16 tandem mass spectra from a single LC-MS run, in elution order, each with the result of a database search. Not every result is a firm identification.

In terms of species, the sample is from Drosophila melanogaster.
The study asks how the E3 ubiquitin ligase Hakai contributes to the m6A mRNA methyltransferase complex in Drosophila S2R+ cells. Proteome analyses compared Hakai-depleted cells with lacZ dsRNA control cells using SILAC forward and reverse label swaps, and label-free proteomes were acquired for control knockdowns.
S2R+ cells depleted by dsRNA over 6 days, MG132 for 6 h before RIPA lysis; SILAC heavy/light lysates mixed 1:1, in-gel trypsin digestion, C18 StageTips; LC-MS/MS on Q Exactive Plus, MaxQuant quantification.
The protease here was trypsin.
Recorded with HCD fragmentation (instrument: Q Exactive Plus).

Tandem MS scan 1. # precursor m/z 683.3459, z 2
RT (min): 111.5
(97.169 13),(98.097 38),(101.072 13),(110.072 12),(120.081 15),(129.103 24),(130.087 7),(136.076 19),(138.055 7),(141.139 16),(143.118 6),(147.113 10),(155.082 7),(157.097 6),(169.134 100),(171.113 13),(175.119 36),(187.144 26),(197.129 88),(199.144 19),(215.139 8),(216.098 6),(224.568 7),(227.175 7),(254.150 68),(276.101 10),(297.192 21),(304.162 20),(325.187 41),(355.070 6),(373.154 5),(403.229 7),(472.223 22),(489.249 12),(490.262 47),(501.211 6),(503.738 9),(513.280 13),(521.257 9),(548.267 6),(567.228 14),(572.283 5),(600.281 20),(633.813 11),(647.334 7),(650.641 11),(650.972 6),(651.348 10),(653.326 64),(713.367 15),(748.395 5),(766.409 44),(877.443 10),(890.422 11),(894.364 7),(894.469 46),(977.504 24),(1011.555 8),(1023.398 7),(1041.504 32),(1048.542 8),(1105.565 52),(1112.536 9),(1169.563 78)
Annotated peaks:
ion	m/z
y1 +R	175.119
y2 +E	304.162
y3 +V	403.229
y4 +S	490.262
y5 +Y	653.326
y6 +L	766.409
y7 +Q	894.469
y8 +M(+15.99)	1041.504
y8++	521.257
y9 +A	1112.536
y10 +G	1169.563
b2 +(+26.02)-VA	197.129
b3 +G	254.150
b4 +A	325.187
b5 +M(+15.99)	472.223
b6 +Q	600.281
b7 +L	713.367
y6-H2O	748.395
y7-NH3	877.443
y8-CH4SO	977.504
y9-CH4SO	1048.542
y10-CH4SO	1105.565
a1	98.097
a2	169.134
a4	297.192
a6	572.283
precursor-CH4SO++	651.348
int M(+15.99)Q	276.101
Q immonium	101.072
Y immonium	136.076
Possible peptides: {"(+26.02)-VAGAM(+15.99)QLYSVER": "very likely"}

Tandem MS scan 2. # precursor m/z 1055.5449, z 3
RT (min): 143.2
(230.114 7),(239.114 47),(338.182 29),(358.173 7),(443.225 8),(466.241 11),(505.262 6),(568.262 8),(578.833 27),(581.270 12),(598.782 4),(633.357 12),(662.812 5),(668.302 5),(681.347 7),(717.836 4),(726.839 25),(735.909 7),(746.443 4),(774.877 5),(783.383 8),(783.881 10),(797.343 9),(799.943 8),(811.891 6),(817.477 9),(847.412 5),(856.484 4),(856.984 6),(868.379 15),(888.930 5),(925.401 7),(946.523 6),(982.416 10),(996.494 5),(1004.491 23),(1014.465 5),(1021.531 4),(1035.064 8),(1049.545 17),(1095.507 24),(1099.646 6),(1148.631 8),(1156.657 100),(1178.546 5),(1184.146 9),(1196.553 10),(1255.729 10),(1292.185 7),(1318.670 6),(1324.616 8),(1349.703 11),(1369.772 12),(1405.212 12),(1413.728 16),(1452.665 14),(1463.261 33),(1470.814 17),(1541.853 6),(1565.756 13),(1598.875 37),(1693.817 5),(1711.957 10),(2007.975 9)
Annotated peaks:
ion	m/z
y4	505.262
y5 +K	633.357
y6 +I	746.443
y7 +A	817.477
y8 +E	946.523
y10 +PI	1156.657
y10++	578.833
y11 +V	1255.729
y12 +N	1369.772
y13 +T	1470.814
y13++	735.909
y14 +A	1541.853
y15 +G	1598.875
y15++	799.943
y16 +I	1711.957
y16++	856.484
y19++ +TQQ	1035.064
y22++ +GGI	1148.631
y23++ +A	1184.146
y25++ +SE	1292.185
y26++ +D	1349.703
y27++ +Q	1413.728
y28++ +V	1463.261
y29+++ +H	1021.531
b2 +TH	239.114
b3 +V	338.182
b4 +Q	466.241
b5 +D	581.270
b6 +S	668.302
b7 +E	797.343
b8 +A	868.379
b9 +G	925.401
b10 +G	982.416
b11 +I	1095.507
b12 +T	1196.553
b12++	598.782
b13 +Q	1324.616
b13++	662.812
b14 +Q	1452.665
b14++	726.839
b15 +I	1565.756
b15++	783.383
b16++ +G	811.891
b17 +A	1693.817
b17++	847.412
b20 +TNV	2007.975
b20++	1004.491
y27-NH3++	1405.212
b12-H2O	1178.546
b14-H2O++	717.836
b18-H2O++	888.930
precursor-NH3+++	1049.545
int TQ	230.114
int TQQ	358.173
b15++ iso1	783.881
y16++ iso1	856.984
Possible peptides: {"THVQDSEAGGITQQIGATNVPIEAIKEQTK at M+1": "near certain"}

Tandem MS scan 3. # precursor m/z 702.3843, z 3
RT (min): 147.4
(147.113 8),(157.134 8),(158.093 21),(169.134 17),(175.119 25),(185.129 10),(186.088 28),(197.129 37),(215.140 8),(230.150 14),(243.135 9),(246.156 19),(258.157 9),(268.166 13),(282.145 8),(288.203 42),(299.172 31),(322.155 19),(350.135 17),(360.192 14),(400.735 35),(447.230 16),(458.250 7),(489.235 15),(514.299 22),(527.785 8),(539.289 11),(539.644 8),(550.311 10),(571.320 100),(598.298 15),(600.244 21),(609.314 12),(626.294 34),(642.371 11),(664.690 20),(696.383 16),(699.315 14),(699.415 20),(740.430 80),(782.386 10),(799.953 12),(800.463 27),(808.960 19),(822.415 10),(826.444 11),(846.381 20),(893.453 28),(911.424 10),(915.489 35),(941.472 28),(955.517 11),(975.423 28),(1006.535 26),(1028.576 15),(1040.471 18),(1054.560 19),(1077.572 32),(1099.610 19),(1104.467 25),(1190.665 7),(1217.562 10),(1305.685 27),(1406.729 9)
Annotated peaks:
ion	m/z
y1 +R	175.119
y2 +I	288.203
y4 +PE	514.299
y5 +G	571.320
y6 +K	699.415
y7 +T	800.463
y7++	400.735
y8 +D	915.489
y8++	458.250
y9 +L	1028.576
y10 +A	1099.610
y10++	550.311
y12++ +AI	642.371
y14++ +PV	740.430
y15++ +H	808.960
b2 +(+26.02)-LG	197.129
b3 +Y	360.192
b4 +E	489.235
b5 +H	626.294
b7 +PV	822.415
b8 +A	893.453
b8++	447.230
b9 +I	1006.535
b10 +A	1077.572
b10++	539.289
b11 +L	1190.665
b12 +D	1305.685
b13 +T	1406.729
y1-NH3	158.093
y15-H2O++	799.953
a2	169.134
a5	598.298
precursor-H2O+++	696.383
int AI-CO	157.134
int AI	185.129
int EI-CO	215.140
int TK	230.150
int EI	243.135
int PVA	268.166
int GYE	350.135
Possible peptides: {"(+26.02)-LGYEHPVAIALDTKGPEIR": "very likely"}

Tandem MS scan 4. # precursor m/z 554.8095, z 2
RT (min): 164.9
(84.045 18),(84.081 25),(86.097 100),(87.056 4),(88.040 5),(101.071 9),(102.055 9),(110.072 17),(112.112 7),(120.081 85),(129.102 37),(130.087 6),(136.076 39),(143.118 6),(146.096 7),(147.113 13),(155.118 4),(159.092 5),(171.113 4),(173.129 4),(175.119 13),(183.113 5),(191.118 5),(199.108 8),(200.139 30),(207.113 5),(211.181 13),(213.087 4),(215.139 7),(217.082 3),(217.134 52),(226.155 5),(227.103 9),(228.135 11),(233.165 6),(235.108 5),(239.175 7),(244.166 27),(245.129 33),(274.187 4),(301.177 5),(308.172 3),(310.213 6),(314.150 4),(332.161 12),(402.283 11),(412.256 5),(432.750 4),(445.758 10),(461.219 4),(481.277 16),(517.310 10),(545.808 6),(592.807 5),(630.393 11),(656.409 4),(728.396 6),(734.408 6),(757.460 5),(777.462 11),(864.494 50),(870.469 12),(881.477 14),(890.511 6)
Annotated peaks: nothing assigned
Possible peptides: unassigned

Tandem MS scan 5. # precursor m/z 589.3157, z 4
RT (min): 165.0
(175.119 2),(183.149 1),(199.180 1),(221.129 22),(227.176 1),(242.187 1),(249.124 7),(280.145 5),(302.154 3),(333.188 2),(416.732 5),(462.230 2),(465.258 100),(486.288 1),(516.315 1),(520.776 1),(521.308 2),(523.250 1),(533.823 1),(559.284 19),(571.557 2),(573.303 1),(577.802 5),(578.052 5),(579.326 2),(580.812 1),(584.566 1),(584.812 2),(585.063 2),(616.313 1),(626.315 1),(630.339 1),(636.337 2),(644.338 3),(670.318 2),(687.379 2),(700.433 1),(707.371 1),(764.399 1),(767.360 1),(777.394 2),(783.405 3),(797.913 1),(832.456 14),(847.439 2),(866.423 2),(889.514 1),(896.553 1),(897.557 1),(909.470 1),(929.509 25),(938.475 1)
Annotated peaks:
ion	m/z
y1 +R	175.119
y3 +SA	333.188
y4 +E	462.230
y5 +P	559.284
y5++	280.145
y6 +K	687.379
y10++	521.308
b6	579.326
Possible peptides: {"AGTHVLC(+125.05)IKDM(+15.99)AGLLKPESAR at M+3": "very likely"}

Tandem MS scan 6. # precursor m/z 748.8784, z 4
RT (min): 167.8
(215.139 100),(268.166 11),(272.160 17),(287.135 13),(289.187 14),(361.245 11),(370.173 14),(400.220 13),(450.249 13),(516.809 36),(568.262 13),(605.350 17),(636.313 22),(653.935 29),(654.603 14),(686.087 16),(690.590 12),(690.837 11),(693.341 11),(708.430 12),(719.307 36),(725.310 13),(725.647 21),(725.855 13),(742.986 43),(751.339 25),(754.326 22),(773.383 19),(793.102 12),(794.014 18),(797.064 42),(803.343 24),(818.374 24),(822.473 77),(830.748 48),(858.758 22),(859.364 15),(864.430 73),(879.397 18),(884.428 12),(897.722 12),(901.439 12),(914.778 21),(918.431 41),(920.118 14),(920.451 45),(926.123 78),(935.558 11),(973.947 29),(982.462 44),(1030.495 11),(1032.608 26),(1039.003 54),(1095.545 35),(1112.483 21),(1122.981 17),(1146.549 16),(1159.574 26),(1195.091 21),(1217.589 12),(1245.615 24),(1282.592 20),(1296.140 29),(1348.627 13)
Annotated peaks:
ion	m/z
y3 +M(+15.99)KR	450.249
y5 +AD	636.313
y6 +D	751.339
y7 +Q	879.397
y9++ +QQ	568.262
y13++	754.326
y14++ +K	818.374
y16++ +SI	918.431
y17++ +Q	982.462
y18++ +I	1039.003
y19++ +L	1095.545
y20++ +Q	1159.574
y20+++	773.383
y21++ +A	1195.091
y21+++	797.064
y22++ +T	1245.615
y22+++	830.748
y23++ +T	1296.140
y23+++	864.430
y25+++ +GQ	926.123
b2 +TL	215.139
b3 +G	272.160
b4 +Q	400.220
y17-NH3++	973.947
y18-NH3++	1030.495
int GQT	287.135
Possible peptides: {"TLGQTTAQLIQSIKGEADQQQDADM(+15.99)KR at M+2": "near certain"}

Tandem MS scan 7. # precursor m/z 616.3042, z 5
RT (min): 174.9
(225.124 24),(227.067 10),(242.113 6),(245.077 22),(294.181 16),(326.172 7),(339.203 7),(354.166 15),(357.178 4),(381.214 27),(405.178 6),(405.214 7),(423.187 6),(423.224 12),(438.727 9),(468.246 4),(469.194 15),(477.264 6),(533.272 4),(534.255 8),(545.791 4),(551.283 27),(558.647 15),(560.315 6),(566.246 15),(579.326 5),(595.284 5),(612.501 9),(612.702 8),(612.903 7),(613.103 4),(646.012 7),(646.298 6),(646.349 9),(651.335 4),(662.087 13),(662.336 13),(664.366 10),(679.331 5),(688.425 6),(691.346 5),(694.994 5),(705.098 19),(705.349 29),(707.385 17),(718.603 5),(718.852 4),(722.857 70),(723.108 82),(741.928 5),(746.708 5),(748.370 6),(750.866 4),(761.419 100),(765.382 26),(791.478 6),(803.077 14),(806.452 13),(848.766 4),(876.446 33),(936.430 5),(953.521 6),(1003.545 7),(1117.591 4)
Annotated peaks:
ion	m/z
y4	579.326
y5 +Q	707.385
y6 +V	806.452
y7 +F	953.521
y7++	477.264
y8++ +H	545.791
y13+++	558.647
y15+++ +FD	646.012
y19+++	765.382
y20+++ +L	803.077
y21+++ +H	848.766
b3-H2O	242.113
precursor-H2O^5	612.501
precursor-NH3^5	612.702
precursor-NH3^5 iso1	612.903
precursor-NH3^5 iso2	613.103
y15+++ iso1	646.349
Possible peptides: {"STAGDTHLGGEDFDNRLVTHFVQEFKR at M+1": "very likely"}

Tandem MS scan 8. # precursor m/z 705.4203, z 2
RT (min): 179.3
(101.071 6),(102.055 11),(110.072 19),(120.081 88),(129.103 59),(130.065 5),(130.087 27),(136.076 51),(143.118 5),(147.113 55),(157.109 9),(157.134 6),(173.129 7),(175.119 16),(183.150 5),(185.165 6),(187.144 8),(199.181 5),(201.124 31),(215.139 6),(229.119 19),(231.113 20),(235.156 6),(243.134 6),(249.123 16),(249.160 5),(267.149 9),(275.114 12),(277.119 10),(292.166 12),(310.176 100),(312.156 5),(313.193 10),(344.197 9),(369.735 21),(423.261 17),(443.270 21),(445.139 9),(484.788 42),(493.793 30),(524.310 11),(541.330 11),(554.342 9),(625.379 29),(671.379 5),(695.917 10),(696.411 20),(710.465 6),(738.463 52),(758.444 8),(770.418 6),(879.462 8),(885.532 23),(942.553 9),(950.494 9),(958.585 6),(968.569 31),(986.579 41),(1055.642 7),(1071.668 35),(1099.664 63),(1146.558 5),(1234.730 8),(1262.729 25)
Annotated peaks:
ion	m/z
y1 +K	147.113
y2 +Y	310.176
y3 +I	423.261
y4 +T	524.310
y5 +F	671.379
b5	554.342
b6 +A	625.379
b6++	313.193
b7 +I	738.463
b7++	369.735
b8 +F	885.532
b8++	443.270
b9 +T	986.579
b9++	493.793
b10 +I	1099.664
b11 +Y	1262.729
y1-H2O	129.103
y1-NH3	130.087
y2-H2O	292.166
y11-H2O	1234.730
b10-H2O++	541.330
a7	710.465
a9	958.585
a10	1071.668
precursor-H2O++	695.917
precursor-NH3++	696.411
int TI-CO	187.144
int TI	215.139
int FT-H2O	231.113
int FT	249.123
F immonium	120.081
Y immonium	136.076
Possible peptides: {"RNAVLAIFTIYK at M+1": "near certain"}

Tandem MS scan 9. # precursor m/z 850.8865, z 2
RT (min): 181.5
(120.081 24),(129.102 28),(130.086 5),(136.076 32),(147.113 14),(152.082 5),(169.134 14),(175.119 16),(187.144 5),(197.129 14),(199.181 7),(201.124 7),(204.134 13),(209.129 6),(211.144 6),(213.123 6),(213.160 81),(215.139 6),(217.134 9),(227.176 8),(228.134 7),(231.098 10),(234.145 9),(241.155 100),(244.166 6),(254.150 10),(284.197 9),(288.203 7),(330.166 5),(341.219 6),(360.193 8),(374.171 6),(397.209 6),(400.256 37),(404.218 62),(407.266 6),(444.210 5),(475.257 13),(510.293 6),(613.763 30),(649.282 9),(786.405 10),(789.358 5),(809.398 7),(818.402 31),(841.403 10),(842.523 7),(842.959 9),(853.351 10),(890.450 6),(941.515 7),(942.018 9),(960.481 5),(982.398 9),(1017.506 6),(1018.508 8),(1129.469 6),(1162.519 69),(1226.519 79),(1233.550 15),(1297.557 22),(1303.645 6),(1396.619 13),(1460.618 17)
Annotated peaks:
ion	m/z
y1 +R	175.119
y6	853.351
y7 +E	982.398
y8 +F	1129.469
y9 +P	1226.519
y9++	613.763
y10 +A	1297.557
y10++	649.282
y11 +Y	1460.618
b2 +(+26.02)-TL	241.155
b3 +Y	404.218
b4 +A	475.257
y6-CH4SO	789.358
y9-CH4SO	1162.519
y11-CH4SO	1396.619
a2	213.160
int PFE	374.171
F immonium	120.081
Y immonium	136.076
Possible peptides: {"(+26.02)-TLYAPFEC(+125.05)TTTM(+15.99)R": "likely"}

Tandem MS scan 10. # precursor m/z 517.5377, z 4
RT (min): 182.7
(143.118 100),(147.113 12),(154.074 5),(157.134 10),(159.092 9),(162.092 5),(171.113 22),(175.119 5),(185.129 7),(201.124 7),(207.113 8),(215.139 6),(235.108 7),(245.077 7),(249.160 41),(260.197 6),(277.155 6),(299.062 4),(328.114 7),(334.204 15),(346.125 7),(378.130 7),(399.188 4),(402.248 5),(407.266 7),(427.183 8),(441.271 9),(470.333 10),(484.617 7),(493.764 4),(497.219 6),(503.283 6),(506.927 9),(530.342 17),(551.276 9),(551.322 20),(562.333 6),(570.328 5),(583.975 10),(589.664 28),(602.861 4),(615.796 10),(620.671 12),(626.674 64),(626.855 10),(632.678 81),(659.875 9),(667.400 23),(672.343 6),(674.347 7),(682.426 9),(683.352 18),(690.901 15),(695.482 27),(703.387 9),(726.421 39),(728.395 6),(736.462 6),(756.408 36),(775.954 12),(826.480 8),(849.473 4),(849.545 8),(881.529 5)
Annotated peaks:
ion	m/z
y1 +K	147.113
y4 +NLR	530.342
y5 +H	667.400
y5++	334.204
y7 +TL	881.529
y7++	441.271
y9++ +LQ(+0.98)	562.333
y10++ +E	626.855
y11++ +K	690.901
y12++ +A	726.421
y12+++	484.617
y13++ +V	775.954
y14++ +T	826.480
y14+++	551.322
y15+++ +D	589.664
y16+++ +E	632.678
b2 +GL	171.113
a2	143.118
int TV	201.124
int TL	215.139
int ED	245.077
int EDT-H2O	328.114
int EDT	346.125
Possible peptides: {"GLEDTVAKELQ(+0.98)TLHNLRK at M+1": "toss-up"}

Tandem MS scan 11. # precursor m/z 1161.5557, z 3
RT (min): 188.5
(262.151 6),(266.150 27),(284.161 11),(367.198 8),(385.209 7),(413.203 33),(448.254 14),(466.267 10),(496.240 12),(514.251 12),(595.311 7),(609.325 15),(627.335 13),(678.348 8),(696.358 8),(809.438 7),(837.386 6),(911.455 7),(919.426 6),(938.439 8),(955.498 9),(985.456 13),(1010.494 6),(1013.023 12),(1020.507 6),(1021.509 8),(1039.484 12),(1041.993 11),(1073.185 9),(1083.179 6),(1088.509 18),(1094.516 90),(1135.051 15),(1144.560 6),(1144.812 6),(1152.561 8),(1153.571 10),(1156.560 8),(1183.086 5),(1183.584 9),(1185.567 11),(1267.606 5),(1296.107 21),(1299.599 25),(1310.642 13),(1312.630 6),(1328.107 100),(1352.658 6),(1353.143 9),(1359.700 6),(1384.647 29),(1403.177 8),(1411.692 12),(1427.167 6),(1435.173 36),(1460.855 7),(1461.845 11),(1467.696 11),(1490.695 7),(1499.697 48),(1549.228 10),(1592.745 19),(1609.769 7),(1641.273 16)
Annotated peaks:
ion	m/z
y2 +SR	262.151
y4 +SV	448.254
y7 +NQM(+15.99)	837.386
y8 +T	938.439
y9 +T	1039.484
y10 +L	1152.561
y12 +GT	1310.642
y13 +T	1411.692
y17++	985.456
y18++ +I	1041.993
y20++ +SV	1135.051
y21++ +T	1185.567
y22++ +C(+125.05)	1299.599
y23++ +G	1328.107
y24++ +L	1384.647
y25++ +T	1435.173
y26++ +E	1499.697
y27++ +V	1549.228
y28++ +S	1592.745
y29++ +P	1641.273
b4	385.209
y21-CH4SO++	1153.571
y22-CH4SO++	1267.606
y23-CH4SO++	1296.107
y24-CH4SO++	1352.658
y25-CH4SO++	1403.177
y26-CH4SO++	1467.696
y26-H2O++	1490.695
b4-H2O	367.198
b5-H2O	466.267
b6-H2O	595.311
b7-H2O	696.358
b8-H2O	809.438
b10-H2O	1094.516
int PSV-H2O	266.150
int PSV	284.161
int PSVE	413.203
int PSVET	514.251
int PSVETL	627.335
Possible peptides: {"SLPSVETLGC(+125.05)TSVIC(+125.05)SDKTGTLTTNQM(+15.99)SVSR at M+1": "near certain"}

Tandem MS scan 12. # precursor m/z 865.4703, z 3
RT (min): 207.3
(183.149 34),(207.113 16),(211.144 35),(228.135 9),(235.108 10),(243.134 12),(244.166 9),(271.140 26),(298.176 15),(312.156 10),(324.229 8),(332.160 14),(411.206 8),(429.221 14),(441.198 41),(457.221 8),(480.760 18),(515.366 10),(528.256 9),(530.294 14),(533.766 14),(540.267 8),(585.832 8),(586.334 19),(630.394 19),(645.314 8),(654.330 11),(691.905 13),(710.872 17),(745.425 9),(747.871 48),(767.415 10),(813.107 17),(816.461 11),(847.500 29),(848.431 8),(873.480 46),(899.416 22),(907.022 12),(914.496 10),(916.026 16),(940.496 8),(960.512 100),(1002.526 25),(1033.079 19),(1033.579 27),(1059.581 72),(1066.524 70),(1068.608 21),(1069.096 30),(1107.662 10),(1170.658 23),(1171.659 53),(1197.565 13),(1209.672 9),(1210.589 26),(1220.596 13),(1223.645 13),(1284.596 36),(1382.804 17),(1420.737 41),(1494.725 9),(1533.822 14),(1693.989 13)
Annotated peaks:
ion	m/z
y4	515.366
y5 +D	630.394
y6 +D	745.425
y7 +A	816.461
y8 +G	873.480
y9 +S	960.512
y9++	480.760
y10 +V	1059.581
y10++	530.294
y13 +PLI	1382.804
y13++	691.905
y16 +PTL	1693.989
y16++	847.500
y17++ +H	916.026
y19++ +SF	1033.079
b3 +GVN	271.140
b4 +W	457.221
b5 +A	528.256
b8 +SFH	899.416
b12++	654.330
b13 +L	1420.737
b13++	710.872
b14 +I	1533.822
b14++	767.415
b23++	1223.645
y17-H2O++	907.022
int LP-CO	183.149
int SF-CO	207.113
int LP	211.144
int SF	235.108
int LPL	324.229
y19++ iso1	1033.579
Possible peptides: {"GVNWASFHPTLPLIVSGADDRLVK at M+2": "near certain"}

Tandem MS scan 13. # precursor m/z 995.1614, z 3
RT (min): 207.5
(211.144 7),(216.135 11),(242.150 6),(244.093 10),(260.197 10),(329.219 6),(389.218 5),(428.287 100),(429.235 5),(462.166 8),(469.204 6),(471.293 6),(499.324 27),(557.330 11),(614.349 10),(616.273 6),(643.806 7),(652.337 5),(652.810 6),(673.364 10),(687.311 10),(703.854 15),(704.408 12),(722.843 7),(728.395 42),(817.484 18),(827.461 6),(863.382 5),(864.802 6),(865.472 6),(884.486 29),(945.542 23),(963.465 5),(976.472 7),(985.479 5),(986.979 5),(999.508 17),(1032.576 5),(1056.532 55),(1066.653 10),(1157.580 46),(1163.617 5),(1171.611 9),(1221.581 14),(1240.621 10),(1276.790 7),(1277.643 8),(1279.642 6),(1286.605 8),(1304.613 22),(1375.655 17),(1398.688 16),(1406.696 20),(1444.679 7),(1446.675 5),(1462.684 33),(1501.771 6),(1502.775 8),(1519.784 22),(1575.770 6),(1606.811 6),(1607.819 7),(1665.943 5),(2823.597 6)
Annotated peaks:
ion	m/z
y2 +LK	260.197
y5 +APA	499.324
y6 +D	614.349
y7 +N	728.395
y8 +V	827.461
y9 +G	884.486
y10 +D	999.508
y11 +G	1056.532
y12 +T	1157.580
y13 +M(+15.99)	1304.613
y13++	652.810
y14 +A	1375.655
y15 +S	1462.684
y16 +I	1575.770
b2 +SK	216.135
b3 +I	329.219
b4 +V	428.287
b5 +E	557.330
b7 +FL	817.484
b8 +Q	945.542
b9 +S	1032.576
b10 +M	1163.617
b12 +NE	1406.696
b12++	703.854
b13 +I	1519.784
b14 +S	1606.811
b17++ +AM(+15.99)T	963.465
y13-CH4SO	1240.621
y13-H2O	1286.605
y13-H2O++	643.806
y15-CH4SO	1398.688
y15-H2O	1444.679
y15-H2O++	722.843
b13-H2O	1501.771
int LQ	242.150
int NE	244.093
int FLQ	389.218
int SMNE	462.166
b13-H2O iso1	1502.775
b14 iso1	1607.819
Possible peptides: {"SKIVEFLQSMNEISAM(+15.99)TGDGVNDAPALK at M+2": "near certain"}

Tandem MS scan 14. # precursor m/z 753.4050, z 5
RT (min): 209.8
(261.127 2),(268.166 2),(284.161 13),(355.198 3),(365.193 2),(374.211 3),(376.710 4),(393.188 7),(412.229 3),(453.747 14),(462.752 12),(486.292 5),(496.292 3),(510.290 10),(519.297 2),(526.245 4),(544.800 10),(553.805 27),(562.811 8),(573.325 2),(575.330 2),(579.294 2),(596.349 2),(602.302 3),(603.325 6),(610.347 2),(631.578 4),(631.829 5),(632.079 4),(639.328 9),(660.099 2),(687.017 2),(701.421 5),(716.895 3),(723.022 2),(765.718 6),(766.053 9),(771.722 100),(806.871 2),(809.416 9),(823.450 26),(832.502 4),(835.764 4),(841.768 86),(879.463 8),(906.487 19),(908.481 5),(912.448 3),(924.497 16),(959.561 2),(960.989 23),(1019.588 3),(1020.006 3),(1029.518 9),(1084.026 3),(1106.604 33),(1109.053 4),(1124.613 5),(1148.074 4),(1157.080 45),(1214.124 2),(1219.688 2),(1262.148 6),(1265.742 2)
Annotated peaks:
ion	m/z
y4	486.292
y5 +S	573.325
y6 +K	701.421
y12++	716.895
y16++	960.989
y17++ +H	1029.518
y20++ +PSA	1157.080
y20+++	771.722
y21+++ +L	809.416
y22++ +P	1262.148
y22+++	841.768
y23+++ +I	879.463
y24+++ +S	908.481
b5	526.245
b6 +L	639.328
b7++ +L	376.710
b8 +A	823.450
b8++	412.229
b9 +T	924.497
b9++	462.752
b10++ +L	519.297
b11 +S	1124.613
b11++	562.811
y20-H2O++	1148.074
b6-CH4SO	575.330
b9-H2O	906.487
b9-H2O++	453.747
b10-H2O++	510.290
b11-H2O	1106.604
b11-H2O++	553.805
b12-H2O	1219.688
b12-H2O++	610.347
int PSAH	393.188
int PLPSAH	603.325
Possible peptides: {"M(+15.99)AAHVLLATLSIPLPSAHPEFDRFIEADKSPLEK at M+3": "very likely"}

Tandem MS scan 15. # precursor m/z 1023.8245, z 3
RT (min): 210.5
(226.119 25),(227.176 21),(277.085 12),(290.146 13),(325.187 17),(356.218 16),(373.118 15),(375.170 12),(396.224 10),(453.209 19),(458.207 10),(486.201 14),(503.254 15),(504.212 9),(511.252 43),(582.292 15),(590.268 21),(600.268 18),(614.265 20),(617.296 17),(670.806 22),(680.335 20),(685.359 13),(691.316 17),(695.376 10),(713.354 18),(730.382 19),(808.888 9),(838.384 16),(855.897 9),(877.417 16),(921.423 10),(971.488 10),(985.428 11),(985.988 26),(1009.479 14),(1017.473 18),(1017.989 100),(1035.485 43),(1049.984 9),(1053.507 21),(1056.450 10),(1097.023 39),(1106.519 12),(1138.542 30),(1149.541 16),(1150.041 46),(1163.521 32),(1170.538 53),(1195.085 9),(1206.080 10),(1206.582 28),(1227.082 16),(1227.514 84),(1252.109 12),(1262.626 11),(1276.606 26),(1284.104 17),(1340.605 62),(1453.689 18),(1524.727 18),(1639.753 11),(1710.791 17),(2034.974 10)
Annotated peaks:
ion	m/z
y2 +DR	290.146
y3 +Y	453.209
y4 +H	590.268
y5 +T	691.316
y6 +F	838.384
y7 +M(+15.99)	985.428
y8 +A	1056.450
y10 +GN	1227.514
y10++	614.265
y11 +L	1340.605
y11++	670.806
y12 +I	1453.689
y13 +A	1524.727
y14 +D	1639.753
y15 +A	1710.791
y15++	855.897
y18 +PQV	2034.974
y18++	1017.989
y19++ +A	1053.507
y20++ +S	1097.023
b2 +LL	227.176
b3 +E	356.218
b7	877.417
b9 +SA	1035.485
y7-CH4SO	921.423
y10-CH4SO	1163.521
y11-CH4SO	1276.606
y18-CH4SO++	985.988
y18-NH3++	1009.479
b9-H2O	1017.473
int PQ	226.119
int PQV	325.187
int APQV	396.224
int PQVAD	511.252
int PQVADA	582.292
Possible peptides: {"LLEMNLM(+31.99)SAPQVADAILGNAM(+15.99)FTHYDR": "toss-up", "LLEM(+31.99)NLMSAPQVADAILGNAM(+15.99)FTHYDR": "long shot"}
The peaks do not settle the modification site.

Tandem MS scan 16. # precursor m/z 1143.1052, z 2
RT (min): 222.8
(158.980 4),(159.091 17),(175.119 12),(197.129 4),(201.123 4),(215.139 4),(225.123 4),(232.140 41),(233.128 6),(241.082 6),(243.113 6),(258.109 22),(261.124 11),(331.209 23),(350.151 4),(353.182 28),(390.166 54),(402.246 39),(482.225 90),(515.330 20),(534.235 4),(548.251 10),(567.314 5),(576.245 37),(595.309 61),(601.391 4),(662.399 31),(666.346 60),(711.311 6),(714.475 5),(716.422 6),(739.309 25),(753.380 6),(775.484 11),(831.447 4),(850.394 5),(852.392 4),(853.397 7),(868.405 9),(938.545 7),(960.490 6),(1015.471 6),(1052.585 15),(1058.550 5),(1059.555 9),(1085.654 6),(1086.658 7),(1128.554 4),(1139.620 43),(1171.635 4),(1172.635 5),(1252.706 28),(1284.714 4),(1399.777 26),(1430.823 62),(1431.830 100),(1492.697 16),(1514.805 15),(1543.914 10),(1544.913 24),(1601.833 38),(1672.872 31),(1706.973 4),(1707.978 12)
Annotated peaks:
ion	m/z
y1 +R	175.119
y2 +G	232.140
y3 +V	331.209
y4 +A	402.246
y5 +L	515.330
y6 +F	662.399
y7 +I	775.484
y8 +Y	938.545
y9 +N	1052.585
y10 +S	1139.620
y11 +L	1252.706
y12 +F	1399.777
y13 +D	1514.805
y14 +S	1601.833
y15 +A	1672.872
b2-NH3	225.123
b3-NH3	353.182
b4-NH3	482.225
b5-NH3	595.309
b6-NH3	666.346
b7-NH3	753.380
b8-NH3	868.405
b9-NH3	1015.471
b10-NH3	1128.554
b13-NH3	1492.697
int LS	201.123
int QE	258.109
Possible peptides: {"QIQELASDFLSNYIFLAVGR at M+1": "very likely"}